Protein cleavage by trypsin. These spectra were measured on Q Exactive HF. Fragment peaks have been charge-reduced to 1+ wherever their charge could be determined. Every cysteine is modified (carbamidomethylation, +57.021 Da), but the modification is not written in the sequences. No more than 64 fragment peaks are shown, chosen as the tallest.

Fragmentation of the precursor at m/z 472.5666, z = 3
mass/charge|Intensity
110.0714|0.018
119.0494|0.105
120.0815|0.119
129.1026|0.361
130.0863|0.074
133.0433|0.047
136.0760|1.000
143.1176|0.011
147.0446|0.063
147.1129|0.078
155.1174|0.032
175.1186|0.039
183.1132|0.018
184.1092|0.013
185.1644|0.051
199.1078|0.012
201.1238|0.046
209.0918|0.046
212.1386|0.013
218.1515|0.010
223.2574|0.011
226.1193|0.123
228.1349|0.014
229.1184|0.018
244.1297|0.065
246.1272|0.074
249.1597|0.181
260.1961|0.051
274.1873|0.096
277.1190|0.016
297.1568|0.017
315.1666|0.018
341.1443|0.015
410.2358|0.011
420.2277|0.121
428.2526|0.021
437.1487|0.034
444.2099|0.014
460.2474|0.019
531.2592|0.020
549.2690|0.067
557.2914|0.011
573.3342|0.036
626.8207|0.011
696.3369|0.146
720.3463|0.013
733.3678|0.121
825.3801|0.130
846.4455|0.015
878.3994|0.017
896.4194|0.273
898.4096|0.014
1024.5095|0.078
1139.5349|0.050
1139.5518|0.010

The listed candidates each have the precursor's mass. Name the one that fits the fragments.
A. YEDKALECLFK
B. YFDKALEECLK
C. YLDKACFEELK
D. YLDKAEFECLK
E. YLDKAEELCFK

Candidate D: YLDKAEFECLK.

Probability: 99%
Explained peaks: 120.0815 Imm-F, 129.1026 y1-H2O, 130.0863 y1-NH3, 133.0433 Imm-C(cam), 136.0760 Imm-Y, 147.1129 y1, 201.1238 int. LD-CO, 229.1184 int. LD, 244.1297 int. DK, 249.1597 a2, 260.1961 y2, 277.1190 int. EF, 315.1666 int. DKA, 420.2277 y3, 428.2526 int. LDKA, 437.1487 int. FEC, 444.2099 int. DKAE, 531.2592 y4-H2O, 549.2690 y4, 626.8207 y10++, 696.3369 y5, 720.3463 b6, 825.3801 y6, 878.3994 y7-H2O, 896.4194 y7, 1024.5095 y8, 1139.5349 y9